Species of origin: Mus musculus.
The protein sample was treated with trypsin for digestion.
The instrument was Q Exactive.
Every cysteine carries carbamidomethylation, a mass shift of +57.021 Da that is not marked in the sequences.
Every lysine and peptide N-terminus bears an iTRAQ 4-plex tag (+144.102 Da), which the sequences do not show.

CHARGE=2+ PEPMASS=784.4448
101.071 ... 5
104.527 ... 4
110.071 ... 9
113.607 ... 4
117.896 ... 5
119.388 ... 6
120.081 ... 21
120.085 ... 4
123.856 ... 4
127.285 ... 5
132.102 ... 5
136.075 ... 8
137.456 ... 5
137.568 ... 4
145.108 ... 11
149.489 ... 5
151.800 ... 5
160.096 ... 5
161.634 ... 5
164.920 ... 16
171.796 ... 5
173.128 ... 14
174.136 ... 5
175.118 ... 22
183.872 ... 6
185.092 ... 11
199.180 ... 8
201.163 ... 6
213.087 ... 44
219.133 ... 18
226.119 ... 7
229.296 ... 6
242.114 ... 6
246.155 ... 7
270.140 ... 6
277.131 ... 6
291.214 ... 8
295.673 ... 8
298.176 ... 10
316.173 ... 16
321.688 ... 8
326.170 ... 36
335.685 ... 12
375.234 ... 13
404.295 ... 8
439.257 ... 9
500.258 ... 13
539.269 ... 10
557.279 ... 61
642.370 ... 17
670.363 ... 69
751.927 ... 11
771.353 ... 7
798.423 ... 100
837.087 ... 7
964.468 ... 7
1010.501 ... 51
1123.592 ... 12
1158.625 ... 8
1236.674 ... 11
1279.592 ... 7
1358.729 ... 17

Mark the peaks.
132.102 y1 +L, 219.133 y2 +S, 316.173 b2 +GN, 500.258 b4 +PS, 557.279 b5 +G, 670.363 b6 +I, 798.423 b7 +Q, 1010.501 b9 +PD, 1123.592 b10 +L, 1236.674 b11 +L, 539.269 b5-H2O, 174.136 a1, 642.370 a6, 185.092 internal PS, 213.087 internal PD, 226.119 internal QP, 242.114 internal PSG, 326.170 internal PDL, 439.257 internal PDLL, 101.071 imm(Q), 145.108 cleaved tag

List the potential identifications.
  GNPSGIQPDLLISL (very strong, 99%)

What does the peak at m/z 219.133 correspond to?
The peak at m/z 219.133 is assigned to y2, which represents the last 2 residues (SL), charge 1+.

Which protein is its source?
NAD(P)H-hydrate epimerase (Naxe, Q8K4Z3), residues 222 to 235.